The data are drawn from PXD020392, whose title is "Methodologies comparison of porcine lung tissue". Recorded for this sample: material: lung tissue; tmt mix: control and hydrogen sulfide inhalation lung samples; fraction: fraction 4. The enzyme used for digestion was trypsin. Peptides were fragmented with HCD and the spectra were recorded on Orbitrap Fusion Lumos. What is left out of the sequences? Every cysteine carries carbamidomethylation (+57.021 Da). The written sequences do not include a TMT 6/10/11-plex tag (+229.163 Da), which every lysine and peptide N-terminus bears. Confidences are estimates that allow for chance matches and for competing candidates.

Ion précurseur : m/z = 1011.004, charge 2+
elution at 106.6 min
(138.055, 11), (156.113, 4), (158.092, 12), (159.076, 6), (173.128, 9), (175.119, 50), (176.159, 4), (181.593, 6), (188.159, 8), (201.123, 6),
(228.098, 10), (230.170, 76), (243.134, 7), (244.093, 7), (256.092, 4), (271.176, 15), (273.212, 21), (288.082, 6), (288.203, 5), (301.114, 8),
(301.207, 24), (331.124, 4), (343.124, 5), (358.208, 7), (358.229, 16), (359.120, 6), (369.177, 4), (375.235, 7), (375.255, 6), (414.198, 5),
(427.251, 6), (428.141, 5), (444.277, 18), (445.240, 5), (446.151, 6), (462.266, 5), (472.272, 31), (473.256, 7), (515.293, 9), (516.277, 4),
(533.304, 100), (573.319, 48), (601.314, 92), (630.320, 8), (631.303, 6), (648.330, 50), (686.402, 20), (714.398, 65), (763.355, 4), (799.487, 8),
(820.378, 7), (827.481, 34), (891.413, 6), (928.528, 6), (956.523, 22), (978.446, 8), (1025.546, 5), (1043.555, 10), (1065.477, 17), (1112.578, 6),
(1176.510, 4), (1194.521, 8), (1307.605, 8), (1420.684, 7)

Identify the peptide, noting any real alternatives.
AGNELLESSAGDDASSLR
Certainty: almost certain

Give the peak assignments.
y(1)-NH3 158.09, int(SA) 159.08, int(SL-CO) 173.13, y(1) 175.12, int(SL) 201.12, cleaved tag 230.17, int(EL) 243.13, int(NE) 244.09, y(2)-NH3 271.18, a(1) 273.21, int(GDD) 288.08, y(2) 288.20, int(GNE) 301.11, b(1) 301.21, int(SAGD) 331.12, y(3)-NH3 358.21, b(2) 358.23, int(AGDD) 359.12, y(3) 375.24, int(GNEL) 414.20, a(3) 444.28, y(4)-NH3 445.24, y(4) 462.27, b(3) 472.27, y(5)-H2O 515.29, y(5)-NH3 516.28, y(5) 533.30, a(4) 573.32, b(4) 601.31, y(6)-H2O 630.32, y(6)-NH3 631.30, y(6) 648.33, a(5) 686.40, b(5) 714.40, y(7) 763.36, a(6) 799.49, y(8) 820.38, b(6) 827.48, y(9) 891.41, a(7) 928.53, b(7) 956.52, y(10) 978.45, b(8)-H2O 1025.55, b(8) 1043.56, y(11) 1065.48, b(9)-H2O 1112.58, y(12)-H2O 1176.51, y(12) 1194.52, y(13) 1307.61, y(14) 1420.68

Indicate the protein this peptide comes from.
Microtubule-actin cross-linking factor 1 (A0A4X1VUN3), residues 6385 to 6402 (not unique: other genes encoding it, 69).

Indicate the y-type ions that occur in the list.
y1, y2, y3, y4, y5, y6, y7, y8, y9, y10, y11, y12, y13 and y14.